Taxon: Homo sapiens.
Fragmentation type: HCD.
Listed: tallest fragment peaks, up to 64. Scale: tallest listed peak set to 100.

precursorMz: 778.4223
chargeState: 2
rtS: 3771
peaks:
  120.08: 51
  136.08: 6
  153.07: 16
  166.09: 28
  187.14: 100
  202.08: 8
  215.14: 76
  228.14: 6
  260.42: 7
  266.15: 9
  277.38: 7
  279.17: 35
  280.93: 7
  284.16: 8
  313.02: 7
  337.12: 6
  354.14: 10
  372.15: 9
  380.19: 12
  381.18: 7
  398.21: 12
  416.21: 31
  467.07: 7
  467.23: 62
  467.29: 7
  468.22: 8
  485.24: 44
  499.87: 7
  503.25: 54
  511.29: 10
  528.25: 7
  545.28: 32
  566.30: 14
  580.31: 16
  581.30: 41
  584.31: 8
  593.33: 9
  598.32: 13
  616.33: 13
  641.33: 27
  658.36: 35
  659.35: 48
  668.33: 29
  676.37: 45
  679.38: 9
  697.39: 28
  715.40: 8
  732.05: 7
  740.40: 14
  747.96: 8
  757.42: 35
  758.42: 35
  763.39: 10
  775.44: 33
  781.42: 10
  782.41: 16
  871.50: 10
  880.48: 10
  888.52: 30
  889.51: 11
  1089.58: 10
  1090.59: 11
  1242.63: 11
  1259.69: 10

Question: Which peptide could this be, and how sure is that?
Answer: TLFSNIVLSGGSTLF
ID confidence: 99%

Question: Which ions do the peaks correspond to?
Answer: 166.09 [y1]; 279.17 [y2]; 581.30 [y6]; 668.33 [y7]; 781.42 [y8]; 880.48 [y9]; 215.14 [b2]; 676.37 [b6]; 775.44 [b7]; 888.52 [b8]; 1089.58 [b11]; 763.39 [y8-H2O]; 1090.59 [y11-NH3]; 545.28 [b5-H2O]; 658.36 [b6-H2O]; 659.35 [b6-NH3]; 757.42 [b7-H2O]; 758.42 [b7-NH3]; 871.50 [b8-NH3]; 1259.69 [b13-H2O]; 187.14 [a2]; 202.08 [internal SN]; 228.14 [internal NI]; 120.08 [imm. F]

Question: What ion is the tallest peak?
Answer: Peak m/z 187.14 -> a2: the first 2 residues (TL), charge 1+, minus CO.

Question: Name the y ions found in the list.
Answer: y1, y2, y6, y7, y8 and y9.